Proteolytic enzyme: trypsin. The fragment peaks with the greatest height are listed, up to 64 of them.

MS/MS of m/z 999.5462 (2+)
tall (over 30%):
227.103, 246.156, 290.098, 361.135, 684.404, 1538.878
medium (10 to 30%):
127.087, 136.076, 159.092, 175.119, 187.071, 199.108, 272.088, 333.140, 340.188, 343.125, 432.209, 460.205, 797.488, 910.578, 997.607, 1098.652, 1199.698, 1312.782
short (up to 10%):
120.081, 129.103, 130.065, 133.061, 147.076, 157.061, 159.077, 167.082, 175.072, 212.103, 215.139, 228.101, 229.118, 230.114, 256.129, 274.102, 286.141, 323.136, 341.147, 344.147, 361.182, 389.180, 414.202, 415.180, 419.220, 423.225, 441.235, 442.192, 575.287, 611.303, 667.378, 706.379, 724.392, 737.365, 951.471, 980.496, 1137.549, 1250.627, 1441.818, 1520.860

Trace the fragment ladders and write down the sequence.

The precursor, m/z 999.5462 with charge state 2+, has neutral mass 1997.078 Da.

y ladder, starting at 19.018 for water plus a proton, read from the C-terminus:
y1 175.119: +156.101 = R
y2 246.156: +71.037 = A
y3 361.182: +115.026 = D
y? 684.404: +323.222 = an unassigned stretch
y? 797.488: +113.084 = L/I
y? 910.578: +113.090 = L/I
y? 997.607: +87.029 = S
y? 1098.652: +101.045 = T
y? 1199.698: +101.046 = T
y? 1312.782: +113.084 = L/I
y? 1441.818: +129.036 = E
y? 1538.878: +97.060 = P
Last y ion to MH+: 459.21 = an unassigned stretch

In the b series, reading runs from the N-terminus and begins at a proton (1.007):
b2 175.072: +174.065 = maybe A + C, or S + S; order not shown
b3 290.098: +115.026 = D
b4 361.135: +71.037 = A
b5 460.205: +99.070 = V

These steps get as far as [gap 174.065]DAVPELTTSLL[gap 323.222]DAR, leaving the gaps open. L = Leu or Ile.

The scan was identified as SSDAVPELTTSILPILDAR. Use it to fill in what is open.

The gap of 174.065 is SS, calculated 174.064.
The gap of 323.222 is PIL, calculated 323.221.
Calculated mass 1997.068 Da; observed 1997.078 Da.

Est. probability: 0.99
What each peak is:
  1538.878 y14
  361.135 b4
  246.156 y2
  290.098 b3
  684.404 y6
  227.103 internal-PE
  1199.698 y11
  1098.652 y10
  340.188 internal-PEL
  797.488 y7
  432.209 a5
  997.607 y9
  343.125 b4-H2O
  175.119 y1
  333.140 a4
  1312.782 y12
  272.088 b3-H2O
  910.578 y8
  199.108 internal-PE-CO
  460.205 b5
  187.071 internal-DA
  274.102 internal-SDA
  175.072 b2
  286.141 internal-DAV
  441.235 internal-PELT
  442.192 b5-H2O
  159.077 internal-DA-CO
  361.182 y3
  1520.860 y14-H2O
  157.061 b2-H2O
  1441.818 y13
  229.118 internal-LD
  667.378 y6-NH3
  215.139 internal-LT
  147.076 a2